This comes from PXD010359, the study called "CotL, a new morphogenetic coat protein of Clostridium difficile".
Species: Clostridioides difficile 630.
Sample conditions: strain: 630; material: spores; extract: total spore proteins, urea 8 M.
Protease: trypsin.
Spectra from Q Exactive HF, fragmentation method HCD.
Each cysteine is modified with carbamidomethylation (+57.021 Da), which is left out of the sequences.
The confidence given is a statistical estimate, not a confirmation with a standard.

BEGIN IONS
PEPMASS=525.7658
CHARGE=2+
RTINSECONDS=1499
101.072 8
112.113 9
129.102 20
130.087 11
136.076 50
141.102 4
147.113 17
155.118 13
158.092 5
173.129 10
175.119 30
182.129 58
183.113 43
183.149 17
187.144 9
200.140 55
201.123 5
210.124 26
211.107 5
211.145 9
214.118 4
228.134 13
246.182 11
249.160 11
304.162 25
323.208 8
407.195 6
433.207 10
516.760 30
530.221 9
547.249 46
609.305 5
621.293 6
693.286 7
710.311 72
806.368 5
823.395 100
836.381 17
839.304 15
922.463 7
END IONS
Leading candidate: QVLYNEER 99%
Mods: none; Formula: C45H71N13O16; Precursor error: +2.7 ppm; Backbone bonds with an ion: 7 of 7; Observed mass: 1049.517 Da; Order not shown by the fragments: none
Annotation:
823.40 y6
710.31 y5
200.14 a2
136.08 imm. Y
547.25 y4
516.76 parent-H2O²⁺
175.12 y1
210.12 b2-H2O
304.16 y2
228.13 b2
433.21 y3
530.22 y4-NH3
101.07 a1
323.21 b3-H2O
693.29 y5-NH3
922.46 y7
211.11 b2-NH3
158.09 y1-NH3
806.37 y6-NH3